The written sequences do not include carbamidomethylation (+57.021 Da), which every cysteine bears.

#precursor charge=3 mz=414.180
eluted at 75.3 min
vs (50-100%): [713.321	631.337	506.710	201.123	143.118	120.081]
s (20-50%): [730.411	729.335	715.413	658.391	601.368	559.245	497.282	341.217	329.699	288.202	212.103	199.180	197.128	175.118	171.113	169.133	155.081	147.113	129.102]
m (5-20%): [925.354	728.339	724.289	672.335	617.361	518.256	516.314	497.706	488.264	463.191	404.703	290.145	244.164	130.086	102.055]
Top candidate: DLSFENPGAPR, carrying a calcium ion in place of two protons (+37.947 Da) at an undetermined site
Conf.: 0.35
Other possibilities: none found
Peak annotations: {"120.081": "F immonium", "175.118": "y1", "201.123": "a2", "463.191": "y8²⁺", "497.282": "y5", "497.706": "y9-H2O²⁺", "506.710": "y9²⁺"}

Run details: FASP (pure cultures, matrix 1) or S-Trap (matrices 2, 3) lysis and tryptic digestion, C18 desalting; peptides mixed at defined ratios; 1 µg on 75 cm C18 nanoLC, 140 min gradient, Orbitrap Exploris 480 DDA top15. The protease used was trypsin. Mass spectrometer: Orbitrap Exploris 480. Fragmentation method: HCD.